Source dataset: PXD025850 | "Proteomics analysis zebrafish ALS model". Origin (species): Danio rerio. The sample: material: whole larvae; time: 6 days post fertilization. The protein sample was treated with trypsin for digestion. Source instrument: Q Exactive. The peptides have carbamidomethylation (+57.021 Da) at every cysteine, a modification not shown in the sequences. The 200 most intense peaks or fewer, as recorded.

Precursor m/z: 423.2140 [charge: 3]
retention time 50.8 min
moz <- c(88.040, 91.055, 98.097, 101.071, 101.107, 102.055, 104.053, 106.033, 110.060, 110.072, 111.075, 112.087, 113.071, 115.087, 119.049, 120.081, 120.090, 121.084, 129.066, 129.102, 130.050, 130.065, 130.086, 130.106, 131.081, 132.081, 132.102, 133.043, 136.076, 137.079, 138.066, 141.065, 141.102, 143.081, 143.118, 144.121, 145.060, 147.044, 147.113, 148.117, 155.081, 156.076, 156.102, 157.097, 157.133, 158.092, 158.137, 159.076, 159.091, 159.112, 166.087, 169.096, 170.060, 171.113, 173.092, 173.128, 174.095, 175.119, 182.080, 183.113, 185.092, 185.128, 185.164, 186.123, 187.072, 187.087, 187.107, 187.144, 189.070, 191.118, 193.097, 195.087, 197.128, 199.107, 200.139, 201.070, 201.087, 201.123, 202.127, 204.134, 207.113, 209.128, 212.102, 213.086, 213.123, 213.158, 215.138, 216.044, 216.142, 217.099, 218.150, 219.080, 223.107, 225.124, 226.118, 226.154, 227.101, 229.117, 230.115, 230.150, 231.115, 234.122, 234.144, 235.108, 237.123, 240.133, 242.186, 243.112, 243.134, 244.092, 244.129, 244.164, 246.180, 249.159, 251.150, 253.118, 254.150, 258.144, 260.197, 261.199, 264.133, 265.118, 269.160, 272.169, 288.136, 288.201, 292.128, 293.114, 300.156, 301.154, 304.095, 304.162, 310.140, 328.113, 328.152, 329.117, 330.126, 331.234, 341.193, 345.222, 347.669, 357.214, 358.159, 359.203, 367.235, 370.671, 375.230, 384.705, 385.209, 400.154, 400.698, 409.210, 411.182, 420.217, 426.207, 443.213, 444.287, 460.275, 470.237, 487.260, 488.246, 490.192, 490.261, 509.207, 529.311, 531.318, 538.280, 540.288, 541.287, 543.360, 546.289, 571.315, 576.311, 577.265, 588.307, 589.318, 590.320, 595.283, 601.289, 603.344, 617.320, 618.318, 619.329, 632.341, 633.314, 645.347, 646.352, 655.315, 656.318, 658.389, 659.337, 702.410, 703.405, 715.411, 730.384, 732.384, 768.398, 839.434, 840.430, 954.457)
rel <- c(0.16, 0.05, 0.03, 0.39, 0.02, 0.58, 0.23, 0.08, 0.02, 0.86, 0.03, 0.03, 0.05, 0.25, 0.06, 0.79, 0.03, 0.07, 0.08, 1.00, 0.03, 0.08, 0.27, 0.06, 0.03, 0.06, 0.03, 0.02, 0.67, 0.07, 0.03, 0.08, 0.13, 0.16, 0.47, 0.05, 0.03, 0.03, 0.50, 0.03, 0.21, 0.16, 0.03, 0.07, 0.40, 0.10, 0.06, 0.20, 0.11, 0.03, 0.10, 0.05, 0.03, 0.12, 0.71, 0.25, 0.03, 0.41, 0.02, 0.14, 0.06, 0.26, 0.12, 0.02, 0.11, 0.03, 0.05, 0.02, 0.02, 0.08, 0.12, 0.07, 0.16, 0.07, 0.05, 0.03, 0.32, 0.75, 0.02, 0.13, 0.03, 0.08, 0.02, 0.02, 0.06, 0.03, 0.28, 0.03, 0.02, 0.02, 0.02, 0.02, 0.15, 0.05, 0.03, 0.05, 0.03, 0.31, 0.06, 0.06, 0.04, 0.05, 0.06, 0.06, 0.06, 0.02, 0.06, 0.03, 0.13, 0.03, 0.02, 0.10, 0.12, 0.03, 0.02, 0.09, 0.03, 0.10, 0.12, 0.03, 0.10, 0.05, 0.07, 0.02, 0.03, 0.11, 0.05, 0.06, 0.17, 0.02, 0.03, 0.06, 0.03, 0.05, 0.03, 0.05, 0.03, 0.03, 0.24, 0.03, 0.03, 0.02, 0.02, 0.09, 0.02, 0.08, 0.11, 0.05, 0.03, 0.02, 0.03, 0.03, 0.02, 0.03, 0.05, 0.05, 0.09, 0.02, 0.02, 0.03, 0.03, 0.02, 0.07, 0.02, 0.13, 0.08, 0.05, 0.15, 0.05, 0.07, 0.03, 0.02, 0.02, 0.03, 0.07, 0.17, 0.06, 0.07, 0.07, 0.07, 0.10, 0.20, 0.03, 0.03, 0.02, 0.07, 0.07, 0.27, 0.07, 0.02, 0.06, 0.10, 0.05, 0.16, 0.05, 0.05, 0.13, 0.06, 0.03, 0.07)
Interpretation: AELDALDAQHGK
Conf.: 99%
Also possible: none
Modified residues: none; Chemical formula: C53H86N16O20; Calculated monoisotopic mass: 1266.6204 Da; Share of listed intensity explained: 31%; Protein: Amino acid transporter (slc1a2b, A0A8N7UZX7); Position in protein: 485-496; Taxon: Danio rerio; Precursor neutral mass: 1266.620 Da; Stretches of unproven order: A1-E2, A8-Q9
Annotation:
immonium D 88.040
immonium Q 101.071
immonium K 101.107
immonium E 102.055
immonium H 110.072
immonium H 13C 111.075
y(1)-H2O 129.102
y(1)-NH3 130.086
y(1) 147.113
y(1) 13C 148.117
a(2) 173.092
a(2) 13C 174.095
y(2)-H2O 186.123
y(2)-NH3 187.107
b(2) 201.087
y(2) 204.134
LDA internal 300.156
y(3) 341.193
ELD internal 358.159
y(7)^2 384.705
y(7)^2 13C 385.209
y(8)^2 420.217
y(5) 540.288
y(5) 13C 541.287
y(6) 655.315
y(6) 13C 656.318
y(7) 768.398
y(8) 839.434
y(8) 13C 840.430
y(9) 954.457